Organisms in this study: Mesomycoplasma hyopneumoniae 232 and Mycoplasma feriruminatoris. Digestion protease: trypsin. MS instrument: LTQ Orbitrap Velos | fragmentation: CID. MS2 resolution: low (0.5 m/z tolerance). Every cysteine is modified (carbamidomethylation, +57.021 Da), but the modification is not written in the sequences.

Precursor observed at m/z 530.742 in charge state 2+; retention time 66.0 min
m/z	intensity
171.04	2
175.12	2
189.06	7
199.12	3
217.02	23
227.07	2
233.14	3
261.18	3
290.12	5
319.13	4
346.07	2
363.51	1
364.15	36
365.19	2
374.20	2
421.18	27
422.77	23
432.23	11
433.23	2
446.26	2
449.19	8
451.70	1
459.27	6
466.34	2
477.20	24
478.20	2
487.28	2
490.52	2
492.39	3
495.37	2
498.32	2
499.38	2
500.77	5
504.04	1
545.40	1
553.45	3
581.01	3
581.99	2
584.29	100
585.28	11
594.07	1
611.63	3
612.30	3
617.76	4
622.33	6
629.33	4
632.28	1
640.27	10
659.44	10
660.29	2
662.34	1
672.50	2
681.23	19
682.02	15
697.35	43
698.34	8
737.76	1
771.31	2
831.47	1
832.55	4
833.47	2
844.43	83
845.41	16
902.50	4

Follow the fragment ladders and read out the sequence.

In neutral form, the 2+ precursor at m/z 530.742 has a mass of 1059.469 Da.

y fragments, read from the C-terminus, starting with one water and one proton (19.018):
y1 175.12: +156.10 = R
y2 290.12: +115.00 = D
y3 421.18: +131.06 = M
y4 584.29: +163.11 = Y
y5 697.35: +113.06 = L/I
y6 844.43: +147.08 = F
Between the last y ion and the whole peptide (MH+): 216.05 = a gap that fits D + T, or E + S (order open)

Beginning at a proton (1.007), read the b ions from the N-terminus:
b2 217.02: +216.01 = a gap that fits D + T, or E + S (order open)
b3 364.15: +147.13 = F
b4 477.20: +113.05 = L/I
b5 640.27: +163.07 = Y
b6 771.31: +131.04 = M
Step from the final b ion to the whole peptide (MH+ - H2O): 271.16 = a gap that fits D + R (order open)

Putting the steps together: <216.01>FLYMDR. This is not a full sequence. I and L are not distinguished.

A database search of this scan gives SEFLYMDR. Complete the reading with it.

216.01 = SE (calculated 216.075)
Total: 1059.470 Da calculated, 1059.469 Da from the precursor.

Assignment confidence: 99%
Fragment matches: y(1) 175.12 | a(2) 189.06 | b(2)-18 199.12 | b(2) 217.02 | y(2) 290.12 | b(3) 364.15 | b(3) 13C 365.19 | y(3) 421.18 | y(6)^2 422.77 | a(4) 449.19 | b(4)-18 459.27 | b(4) 477.20 | b(4) 13C 478.20 | y(7)^2 487.28 | y(4) 584.29 | y(4) 13C 585.28 | a(5) 612.30 | b(5)-18 622.33 | b(5) 640.27 | y(5) 697.35 | y(5) 13C 698.34 | b(6) 771.31 | y(6) 844.43 | y(6) 13C 845.41